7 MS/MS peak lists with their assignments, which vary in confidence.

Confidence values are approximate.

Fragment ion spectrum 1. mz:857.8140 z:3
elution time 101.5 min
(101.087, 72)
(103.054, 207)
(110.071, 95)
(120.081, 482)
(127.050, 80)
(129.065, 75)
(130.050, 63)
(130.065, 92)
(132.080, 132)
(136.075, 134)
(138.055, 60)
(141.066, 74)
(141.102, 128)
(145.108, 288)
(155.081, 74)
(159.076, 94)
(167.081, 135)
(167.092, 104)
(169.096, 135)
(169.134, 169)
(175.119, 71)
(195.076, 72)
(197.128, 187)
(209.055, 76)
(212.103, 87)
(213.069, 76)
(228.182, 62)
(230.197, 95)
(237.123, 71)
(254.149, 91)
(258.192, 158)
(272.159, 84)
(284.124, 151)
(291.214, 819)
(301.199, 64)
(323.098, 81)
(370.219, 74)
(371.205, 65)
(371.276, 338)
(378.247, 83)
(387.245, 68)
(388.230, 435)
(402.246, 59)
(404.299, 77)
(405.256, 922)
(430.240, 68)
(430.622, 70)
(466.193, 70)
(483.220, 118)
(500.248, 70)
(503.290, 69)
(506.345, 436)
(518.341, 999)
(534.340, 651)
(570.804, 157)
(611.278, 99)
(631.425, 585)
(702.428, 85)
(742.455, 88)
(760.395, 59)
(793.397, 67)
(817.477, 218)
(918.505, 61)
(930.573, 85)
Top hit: (+144.10)-LLYPADTPVGNDQLLE(+57.02)ILNK(+144.10)
Reliability: 0.70
Peak assignments:
(101.087, 72) <unknown>
(103.054, 207) <unknown>
(110.071, 95) <unknown>
(120.081, 482) <unknown>
(127.050, 80) <unknown>
(129.065, 75) <unknown>
(130.050, 63) <unknown>
(130.065, 92) <unknown>
(132.080, 132) <unknown>
(136.075, 134) <imm Y>
(138.055, 60) <unknown>
(141.066, 74) <unknown>
(141.102, 128) <int. PA-CO>
(145.108, 288) <intact tag>
(155.081, 74) <unknown>
(159.076, 94) <unknown>
(167.081, 135) <unknown>
(167.092, 104) <unknown>
(169.096, 135) <int. PA>
(169.134, 169) <int. PV-CO>
(175.119, 71) <unknown>
(195.076, 72) <unknown>
(197.128, 187) <int. PV>
(209.055, 76) <unknown>
(212.103, 87) <unknown>
(213.069, 76) <unknown>
(228.182, 62) <unknown>
(230.197, 95) <a_1>
(237.123, 71) <unknown>
(254.149, 91) <int. PVG>
(258.192, 158) <b_1>
(272.159, 84) <unknown>
(284.124, 151) <int. PAD>
(291.214, 819) <y_1>
(301.199, 64) <unknown>
(323.098, 81) <unknown>
(370.219, 74) <unknown>
(371.205, 65) <unknown>
(371.276, 338) <b_2>
(378.247, 83) <unknown>
(387.245, 68) <y_2-H2O>
(388.230, 435) <y_2-NH3>
(402.246, 59) <unknown>
(404.299, 77) <unknown>
(405.256, 922) <y_2>
(430.240, 68) <unknown>
(430.622, 70) <unknown>
(466.193, 70) <unknown>
(483.220, 118) <int. PVGND>
(500.248, 70) <unknown>
(503.290, 69) <unknown>
(506.345, 436) <a_3>
(518.341, 999) <y_3>
(534.340, 651) <b_3>
(570.804, 157) <unknown>
(611.278, 99) <int. PVGNDQ>
(631.425, 585) <y_4>
(702.428, 85) <b_5>
(742.455, 88) <unknown>
(760.395, 59) <unknown>
(793.397, 67) <unknown>
(817.477, 218) <unknown>
(918.505, 61) <b_7>
(930.573, 85) <y_6>

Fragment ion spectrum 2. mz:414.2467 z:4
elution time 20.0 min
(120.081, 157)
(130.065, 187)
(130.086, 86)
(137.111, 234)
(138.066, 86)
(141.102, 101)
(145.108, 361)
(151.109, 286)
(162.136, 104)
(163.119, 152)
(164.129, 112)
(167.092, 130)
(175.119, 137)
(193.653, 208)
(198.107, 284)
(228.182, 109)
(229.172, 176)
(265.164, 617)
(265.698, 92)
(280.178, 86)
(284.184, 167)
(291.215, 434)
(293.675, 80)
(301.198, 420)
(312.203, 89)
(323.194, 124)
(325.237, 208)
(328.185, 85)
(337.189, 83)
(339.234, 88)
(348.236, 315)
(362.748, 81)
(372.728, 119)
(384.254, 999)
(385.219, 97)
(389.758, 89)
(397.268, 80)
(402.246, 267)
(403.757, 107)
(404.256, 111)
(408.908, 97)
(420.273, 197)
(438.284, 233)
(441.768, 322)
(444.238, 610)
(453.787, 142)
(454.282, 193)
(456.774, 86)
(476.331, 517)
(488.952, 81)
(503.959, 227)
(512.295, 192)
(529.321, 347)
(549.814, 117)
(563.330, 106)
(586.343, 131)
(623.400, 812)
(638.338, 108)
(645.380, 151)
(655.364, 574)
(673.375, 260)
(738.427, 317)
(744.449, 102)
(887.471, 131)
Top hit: not identified

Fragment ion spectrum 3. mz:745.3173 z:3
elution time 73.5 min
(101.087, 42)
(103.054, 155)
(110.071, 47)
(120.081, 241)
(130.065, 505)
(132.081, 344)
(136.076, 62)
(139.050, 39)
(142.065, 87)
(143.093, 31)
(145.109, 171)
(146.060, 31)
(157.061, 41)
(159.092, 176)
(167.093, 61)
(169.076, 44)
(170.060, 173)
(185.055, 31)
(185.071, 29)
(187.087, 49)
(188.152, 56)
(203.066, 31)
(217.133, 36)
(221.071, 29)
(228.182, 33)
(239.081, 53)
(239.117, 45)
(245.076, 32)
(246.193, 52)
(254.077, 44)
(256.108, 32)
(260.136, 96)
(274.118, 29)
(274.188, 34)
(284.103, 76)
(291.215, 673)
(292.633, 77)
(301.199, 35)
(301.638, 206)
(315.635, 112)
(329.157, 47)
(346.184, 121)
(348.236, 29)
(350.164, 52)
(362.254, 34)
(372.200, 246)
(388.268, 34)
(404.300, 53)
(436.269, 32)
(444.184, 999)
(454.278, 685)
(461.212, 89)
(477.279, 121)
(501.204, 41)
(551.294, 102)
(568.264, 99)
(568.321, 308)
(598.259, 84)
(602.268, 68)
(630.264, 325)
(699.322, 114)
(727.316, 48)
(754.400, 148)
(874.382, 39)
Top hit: (+144.10)-DSD(-18.01)WPFC(+57.02)SDEDWNYK(+144.10)
Reliability: 0.40
Runners-up: (+144.10)-DS(-18.01)DWPFC(+57.02)SDEDWNYK(+144.10) [0.35]; (+144.10)-D(-18.01)SDWPFC(+57.02)SDEDWNYK(+144.10) [0.10]
These differ only in where the modification sits.
Peak assignments, taking the likeliest candidate:
(101.087, 42) <unknown>
(103.054, 155) <unknown>
(110.071, 47) <unknown>
(120.081, 241) <imm F>
(130.065, 505) <unknown>
(132.081, 344) <unknown>
(136.076, 62) <imm Y>
(139.050, 39) <unknown>
(142.065, 87) <unknown>
(143.093, 31) <unknown>
(145.109, 171) <intact tag>
(146.060, 31) <unknown>
(157.061, 41) <int. SD(-18.01)-CO>
(159.092, 176) <imm W>
(167.093, 61) <unknown>
(169.076, 44) <unknown>
(170.060, 173) <unknown>
(185.055, 31) <int. SD(-18.01)>
(185.071, 29) <unknown>
(187.087, 49) <unknown>
(188.152, 56) <unknown>
(203.066, 31) <int. SD>
(217.133, 36) <unknown>
(221.071, 29) <unknown>
(228.182, 33) <unknown>
(239.081, 53) <unknown>
(239.117, 45) <unknown>
(245.076, 32) <int. DE>
(246.193, 52) <unknown>
(254.077, 44) <unknown>
(256.108, 32) <int. D(-18.01)W-CO>
(260.136, 96) <b_1>
(274.118, 29) <unknown>
(274.188, 34) <y_1-NH3>
(284.103, 76) <int. D(-18.01)W>
(291.215, 673) <y_1>
(292.633, 77) <unknown>
(301.199, 35) <unknown>
(301.638, 206) <unknown>
(315.635, 112) <unknown>
(329.157, 47) <b_2-H2O>
(346.184, 121) <unknown>
(348.236, 29) <unknown>
(350.164, 52) <unknown>
(362.254, 34) <unknown>
(372.200, 246) <unknown>
(388.268, 34) <unknown>
(404.300, 53) <unknown>
(436.269, 32) <y_2-H2O>
(444.184, 999) <b_3>
(454.278, 685) <y_2>
(461.212, 89) <unknown>
(477.279, 121) <unknown>
(501.204, 41) <unknown>
(551.294, 102) <y_3-NH3>
(568.264, 99) <unknown>
(568.321, 308) <y_3>
(598.259, 84) <unknown>
(602.268, 68) <a_4>
(630.264, 325) <b_4>
(699.322, 114) <a_5>
(727.316, 48) <b_5>
(754.400, 148) <y_4>
(874.382, 39) <b_6>

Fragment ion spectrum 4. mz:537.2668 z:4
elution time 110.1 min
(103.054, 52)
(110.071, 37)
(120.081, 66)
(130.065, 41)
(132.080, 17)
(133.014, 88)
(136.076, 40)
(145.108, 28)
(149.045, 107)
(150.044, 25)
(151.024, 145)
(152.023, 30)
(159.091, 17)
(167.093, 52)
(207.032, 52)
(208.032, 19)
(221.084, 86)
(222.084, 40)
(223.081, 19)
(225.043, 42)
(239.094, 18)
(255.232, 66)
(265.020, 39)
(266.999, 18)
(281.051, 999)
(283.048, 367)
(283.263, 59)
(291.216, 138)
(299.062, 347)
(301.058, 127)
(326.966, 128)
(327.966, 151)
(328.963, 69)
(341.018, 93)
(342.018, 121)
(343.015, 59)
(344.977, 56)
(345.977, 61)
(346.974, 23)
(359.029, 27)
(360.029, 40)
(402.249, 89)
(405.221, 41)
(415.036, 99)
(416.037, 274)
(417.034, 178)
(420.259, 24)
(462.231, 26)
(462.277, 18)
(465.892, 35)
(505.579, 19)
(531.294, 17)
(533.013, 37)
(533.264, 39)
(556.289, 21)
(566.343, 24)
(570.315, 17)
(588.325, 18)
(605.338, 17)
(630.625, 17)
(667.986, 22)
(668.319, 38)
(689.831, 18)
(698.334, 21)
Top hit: (+144.10)-LWSGYSLLYFEGQEK(+144.10) with a calcium ion in place of two protons (+37.947 Da) (unlocalised)
Reliability: 0.40
Peak assignments:
(103.054, 52) <unknown>
(110.071, 37) <unknown>
(120.081, 66) <imm F>
(130.065, 41) <unknown>
(132.080, 17) <unknown>
(133.014, 88) <unknown>
(136.076, 40) <imm Y>
(145.108, 28) <intact tag>
(149.045, 107) <unknown>
(150.044, 25) <unknown>
(151.024, 145) <unknown>
(152.023, 30) <unknown>
(159.091, 17) <imm W>
(167.093, 52) <unknown>
(207.032, 52) <unknown>
(208.032, 19) <unknown>
(221.084, 86) <unknown>
(222.084, 40) <unknown>
(223.081, 19) <unknown>
(225.043, 42) <unknown>
(239.094, 18) <unknown>
(255.232, 66) <unknown>
(265.020, 39) <unknown>
(266.999, 18) <unknown>
(281.051, 999) <unknown>
(283.048, 367) <unknown>
(283.263, 59) <unknown>
(291.216, 138) <y_1>
(299.062, 347) <unknown>
(301.058, 127) <unknown>
(326.966, 128) <unknown>
(327.966, 151) <unknown>
(328.963, 69) <unknown>
(341.018, 93) <unknown>
(342.018, 121) <unknown>
(343.015, 59) <unknown>
(344.977, 56) <unknown>
(345.977, 61) <unknown>
(346.974, 23) <unknown>
(359.029, 27) <unknown>
(360.029, 40) <unknown>
(402.249, 89) <y_2-H2O>
(405.221, 41) <unknown>
(415.036, 99) <unknown>
(416.037, 274) <unknown>
(417.034, 178) <unknown>
(420.259, 24) <y_2>
(462.231, 26) <unknown>
(462.277, 18) <unknown>
(465.892, 35) <unknown>
(505.579, 19) <unknown>
(531.294, 17) <unknown>
(533.013, 37) <prec-NH3++++>
(533.264, 39) <prec-NH3++++ iso1>
(556.289, 21) <unknown>
(566.343, 24) <unknown>
(570.315, 17) <b_4-H2O>
(588.325, 18) <b_4>
(605.338, 17) <y_4>
(630.625, 17) <unknown>
(667.986, 22) <unknown>
(668.319, 38) <unknown>
(689.831, 18) <unknown>
(698.334, 21) <y_10++>

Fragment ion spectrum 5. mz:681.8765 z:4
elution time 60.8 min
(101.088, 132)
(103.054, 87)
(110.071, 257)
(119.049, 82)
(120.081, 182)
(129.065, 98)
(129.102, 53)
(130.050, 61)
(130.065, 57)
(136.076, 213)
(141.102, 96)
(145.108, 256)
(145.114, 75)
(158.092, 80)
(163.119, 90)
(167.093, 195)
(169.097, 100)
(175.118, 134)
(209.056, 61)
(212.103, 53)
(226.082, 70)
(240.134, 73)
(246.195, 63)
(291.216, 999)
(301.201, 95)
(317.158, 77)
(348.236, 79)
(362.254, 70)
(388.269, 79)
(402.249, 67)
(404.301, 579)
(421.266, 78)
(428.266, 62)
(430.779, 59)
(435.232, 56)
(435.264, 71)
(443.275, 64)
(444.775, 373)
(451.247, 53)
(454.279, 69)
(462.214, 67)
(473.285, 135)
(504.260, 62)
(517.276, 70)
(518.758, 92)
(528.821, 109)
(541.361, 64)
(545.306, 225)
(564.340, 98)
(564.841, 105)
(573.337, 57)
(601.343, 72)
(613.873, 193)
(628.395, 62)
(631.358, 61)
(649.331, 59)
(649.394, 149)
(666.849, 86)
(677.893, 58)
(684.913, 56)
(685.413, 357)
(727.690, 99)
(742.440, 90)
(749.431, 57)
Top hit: (+144.10)-LASEAK(+144.10)PAAVAAENE(+57.02)EIGSHIK(+144.10)
Reliability: 0.25
Runners-up: (+144.10)-LASEAK(+144.10)PAAVAAENEE(+57.02)IGSHIK(+144.10) [0.25]; (+144.10)-LASEAK(+144.10)PAAVAAE(+57.02)NEEIGSHIK(+144.10) [0.05]
These differ only in where the modification sits.
Peak assignments, taking the likeliest candidate:
(101.088, 132) <unknown>
(103.054, 87) <unknown>
(110.071, 257) <imm H>
(119.049, 82) <unknown>
(120.081, 182) <unknown>
(129.065, 98) <unknown>
(129.102, 53) <unknown>
(130.050, 61) <unknown>
(130.065, 57) <unknown>
(136.076, 213) <unknown>
(141.102, 96) <int. PA-CO>
(145.108, 256) <unknown>
(145.114, 75) <unknown>
(158.092, 80) <unknown>
(163.119, 90) <unknown>
(167.093, 195) <unknown>
(169.097, 100) <int. PA>
(175.118, 134) <unknown>
(209.056, 61) <unknown>
(212.103, 53) <unknown>
(226.082, 70) <unknown>
(240.134, 73) <int. PAA>
(246.195, 63) <unknown>
(291.216, 999) <y_1>
(301.201, 95) <unknown>
(317.158, 77) <unknown>
(348.236, 79) <unknown>
(362.254, 70) <unknown>
(388.269, 79) <a_3>
(402.249, 67) <unknown>
(404.301, 579) <y_2>
(421.266, 78) <unknown>
(428.266, 62) <unknown>
(430.779, 59) <unknown>
(435.232, 56) <unknown>
(435.264, 71) <unknown>
(443.275, 64) <unknown>
(444.775, 373) <b_6++>
(451.247, 53) <unknown>
(454.279, 69) <unknown>
(462.214, 67) <unknown>
(473.285, 135) <int. EAK(+144.10)>
(504.260, 62) <unknown>
(517.276, 70) <unknown>
(518.758, 92) <unknown>
(528.821, 109) <b_8++>
(541.361, 64) <y_3>
(545.306, 225) <b_4>
(564.340, 98) <b_9++>
(564.841, 105) <b_9++ iso1>
(573.337, 57) <unknown>
(601.343, 72) <unknown>
(613.873, 193) <b_10++>
(628.395, 62) <y_4>
(631.358, 61) <unknown>
(649.331, 59) <unknown>
(649.394, 149) <b_11++>
(666.849, 86) <unknown>
(677.893, 58) <unknown>
(684.913, 56) <b_12++>
(685.413, 357) <y_5>
(727.690, 99) <unknown>
(742.440, 90) <unknown>
(749.431, 57) <b_13++>

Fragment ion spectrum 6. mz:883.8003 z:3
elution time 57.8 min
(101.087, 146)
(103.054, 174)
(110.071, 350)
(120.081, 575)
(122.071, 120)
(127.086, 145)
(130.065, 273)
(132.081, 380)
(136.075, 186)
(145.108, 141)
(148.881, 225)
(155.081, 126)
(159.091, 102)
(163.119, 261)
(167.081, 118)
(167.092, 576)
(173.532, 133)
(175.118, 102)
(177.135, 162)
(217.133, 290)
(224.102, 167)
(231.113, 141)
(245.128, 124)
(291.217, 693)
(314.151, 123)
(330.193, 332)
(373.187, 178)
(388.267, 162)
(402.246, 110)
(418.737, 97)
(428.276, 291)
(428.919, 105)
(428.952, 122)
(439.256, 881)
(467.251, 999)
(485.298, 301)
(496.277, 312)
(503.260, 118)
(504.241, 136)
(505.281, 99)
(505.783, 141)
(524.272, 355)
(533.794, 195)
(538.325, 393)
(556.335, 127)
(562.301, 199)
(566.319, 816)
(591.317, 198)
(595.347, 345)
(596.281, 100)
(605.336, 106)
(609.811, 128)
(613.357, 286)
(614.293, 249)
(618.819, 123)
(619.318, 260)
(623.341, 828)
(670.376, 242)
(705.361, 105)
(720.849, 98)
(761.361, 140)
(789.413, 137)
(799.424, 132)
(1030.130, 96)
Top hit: (+144.10)-GQH(+57.02)VPGSPFQFTVGPLGEGGAHK(+144.10)
Reliability: 0.35
Runners-up: (+144.10)-GQHVPGSPFQFTVGPLGEGGAH(+57.02)K(+144.10) [0.20]
These differ only in where the modification sits.
Peak assignments, taking the likeliest candidate:
(101.087, 146) <unknown>
(103.054, 174) <unknown>
(110.071, 350) <imm H>
(120.081, 575) <imm F>
(122.071, 120) <unknown>
(127.086, 145) <unknown>
(130.065, 273) <unknown>
(132.081, 380) <unknown>
(136.075, 186) <unknown>
(145.108, 141) <intact tag>
(148.881, 225) <unknown>
(155.081, 126) <unknown>
(159.091, 102) <unknown>
(163.119, 261) <unknown>
(167.081, 118) <unknown>
(167.092, 576) <unknown>
(173.532, 133) <unknown>
(175.118, 102) <unknown>
(177.135, 162) <unknown>
(217.133, 290) <unknown>
(224.102, 167) <unknown>
(231.113, 141) <unknown>
(245.128, 124) <unknown>
(291.217, 693) <y_1>
(314.151, 123) <unknown>
(330.193, 332) <b_2>
(373.187, 178) <int. PFQ>
(388.267, 162) <unknown>
(402.246, 110) <unknown>
(418.737, 97) <unknown>
(428.276, 291) <y_2>
(428.919, 105) <unknown>
(428.952, 122) <unknown>
(439.256, 881) <unknown>
(467.251, 999) <unknown>
(485.298, 301) <unknown>
(496.277, 312) <a_3>
(503.260, 118) <unknown>
(504.241, 136) <unknown>
(505.281, 99) <y_9++>
(505.783, 141) <unknown>
(524.272, 355) <b_3>
(533.794, 195) <y_10++>
(538.325, 393) <y_4-H2O>
(556.335, 127) <y_4>
(562.301, 199) <unknown>
(566.319, 816) <unknown>
(591.317, 198) <unknown>
(595.347, 345) <a_4>
(596.281, 100) <unknown>
(605.336, 106) <b_4-H2O>
(609.811, 128) <b_10-H2O++>
(613.357, 286) <y_5>
(614.293, 249) <int. PGSPFQ>
(618.819, 123) <b_10++>
(619.318, 260) <unknown>
(623.341, 828) <b_4>
(670.376, 242) <unknown>
(705.361, 105) <unknown>
(720.849, 98) <unknown>
(761.361, 140) <unknown>
(789.413, 137) <unknown>
(799.424, 132) <y_7>
(1030.130, 96) <unknown>

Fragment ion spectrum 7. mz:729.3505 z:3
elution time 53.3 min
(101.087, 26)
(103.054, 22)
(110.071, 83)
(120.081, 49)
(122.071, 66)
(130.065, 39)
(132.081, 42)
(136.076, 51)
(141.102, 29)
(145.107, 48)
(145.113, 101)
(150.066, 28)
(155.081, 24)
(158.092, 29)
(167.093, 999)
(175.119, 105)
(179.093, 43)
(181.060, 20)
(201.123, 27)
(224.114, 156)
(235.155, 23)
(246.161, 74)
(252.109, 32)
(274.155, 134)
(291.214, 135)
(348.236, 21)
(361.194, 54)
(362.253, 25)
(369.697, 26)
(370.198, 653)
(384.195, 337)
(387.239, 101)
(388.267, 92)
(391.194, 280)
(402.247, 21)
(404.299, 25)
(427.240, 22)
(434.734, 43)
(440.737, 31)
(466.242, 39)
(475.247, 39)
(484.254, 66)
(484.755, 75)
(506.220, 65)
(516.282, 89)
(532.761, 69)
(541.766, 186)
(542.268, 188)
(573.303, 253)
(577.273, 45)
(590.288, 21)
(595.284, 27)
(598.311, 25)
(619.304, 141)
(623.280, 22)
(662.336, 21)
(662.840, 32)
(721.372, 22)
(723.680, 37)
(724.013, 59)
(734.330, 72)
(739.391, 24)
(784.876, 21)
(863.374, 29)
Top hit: (+144.10)-ELEGH(+57.02)ISDLQEDLDSER
Reliability: 0.75
Peak assignments:
(101.087, 26) <unknown>
(103.054, 22) <unknown>
(110.071, 83) <imm H>
(120.081, 49) <unknown>
(122.071, 66) <unknown>
(130.065, 39) <unknown>
(132.081, 42) <unknown>
(136.076, 51) <unknown>
(141.102, 29) <unknown>
(145.107, 48) <unknown>
(145.113, 101) <unknown>
(150.066, 28) <unknown>
(155.081, 24) <unknown>
(158.092, 29) <y_1-NH3>
(167.093, 999) <unknown>
(175.119, 105) <y_1>
(179.093, 43) <unknown>
(181.060, 20) <unknown>
(201.123, 27) <unknown>
(224.114, 156) <unknown>
(235.155, 23) <unknown>
(246.161, 74) <a_1>
(252.109, 32) <unknown>
(274.155, 134) <b_1>
(291.214, 135) <unknown>
(348.236, 21) <unknown>
(361.194, 54) <unknown>
(362.253, 25) <unknown>
(369.697, 26) <unknown>
(370.198, 653) <unknown>
(384.195, 337) <b_5++>
(387.239, 101) <b_2>
(388.267, 92) <unknown>
(391.194, 280) <y_3>
(402.247, 21) <unknown>
(404.299, 25) <unknown>
(427.240, 22) <unknown>
(434.734, 43) <unknown>
(440.737, 31) <b_6++>
(466.242, 39) <unknown>
(475.247, 39) <b_7-H2O++>
(484.254, 66) <b_7++>
(484.755, 75) <b_7++ iso1>
(506.220, 65) <y_4>
(516.282, 89) <b_3>
(532.761, 69) <b_8-H2O++>
(541.766, 186) <b_8++>
(542.268, 188) <b_8++ iso1>
(573.303, 253) <b_4>
(577.273, 45) <unknown>
(590.288, 21) <unknown>
(595.284, 27) <unknown>
(598.311, 25) <b_9++>
(619.304, 141) <y_5>
(623.280, 22) <unknown>
(662.336, 21) <b_10++>
(662.840, 32) <b_10++ iso1>
(721.372, 22) <unknown>
(723.680, 37) <prec-NH3+++>
(724.013, 59) <prec-NH3+++ iso1>
(734.330, 72) <y_6>
(739.391, 24) <unknown>
(784.876, 21) <unknown>
(863.374, 29) <y_7>

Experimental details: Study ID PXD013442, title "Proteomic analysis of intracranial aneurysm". The sample analysed here came from Homo sapiens. Pooled tissue disrupted in liquid nitrogen, lysed in 0.5% SDS/100 mM TEAB, BCA assay; serum pooled and depleted with MARS-14 column; iTRAQ labelling; LC-MS/MS on LTQ Orbitrap. Experimental condition: material: brain vessel tissue; groups in itraq mix: control and three intracranial aneurysm subgroups (pooled). The proteins were cleaved with trypsin. Recorded with HCD fragmentation (instrument: LTQ Orbitrap).